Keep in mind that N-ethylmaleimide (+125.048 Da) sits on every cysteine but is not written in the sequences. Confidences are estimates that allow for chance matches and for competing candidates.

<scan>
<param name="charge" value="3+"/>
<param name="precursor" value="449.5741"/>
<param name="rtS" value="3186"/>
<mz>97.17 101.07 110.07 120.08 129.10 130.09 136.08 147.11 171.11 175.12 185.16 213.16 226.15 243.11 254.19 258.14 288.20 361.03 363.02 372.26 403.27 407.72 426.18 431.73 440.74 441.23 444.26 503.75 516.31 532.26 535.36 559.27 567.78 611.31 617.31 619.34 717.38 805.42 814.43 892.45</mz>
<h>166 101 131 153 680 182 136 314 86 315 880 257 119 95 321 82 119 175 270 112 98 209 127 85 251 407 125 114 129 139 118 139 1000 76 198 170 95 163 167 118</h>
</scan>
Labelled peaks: 147.11: y1 +K, 403.27: y3 +KQ, 619.34: y5 +TD, 805.42: y6 +W, 892.45: y7 +S, 503.75: y8^2 +N, 532.26: y9^2 +G, 567.78: y10^2 +A, 617.31: y11^2 +V, 213.16: b2 +IV, 129.10: y1-H2O, 130.09: y1-NH3, 258.14: y2-NH3, 185.16: a2, 171.11: int VA, 243.11: int AGN, 101.07: immonium Q
Proposed peptide: IVAGNSWTDKQK
Reliability: 0.99
Modifications: none
Elemental formula: C59H95N17O19
Monoisotopic mass: 1345.6990 Da
Explained intensity: 54%
Bonds covered: 9 of 11
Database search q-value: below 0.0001
Observed mass: 1345.700 Da
Order not shown by the fragments: T8-D9, K10-Q11

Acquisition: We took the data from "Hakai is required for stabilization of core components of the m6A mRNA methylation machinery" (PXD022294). The analysed material came from Drosophila melanogaster. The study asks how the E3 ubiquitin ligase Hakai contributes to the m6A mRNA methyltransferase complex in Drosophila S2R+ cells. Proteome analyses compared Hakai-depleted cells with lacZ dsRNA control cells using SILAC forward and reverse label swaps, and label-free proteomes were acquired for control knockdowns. Sample details: strain: S2R+; material: cells; genotype: control knockdown (lacZ dsRNA). The protease here was trypsin. Fragment spectra were generated by HCD and measured on Q Exactive Plus.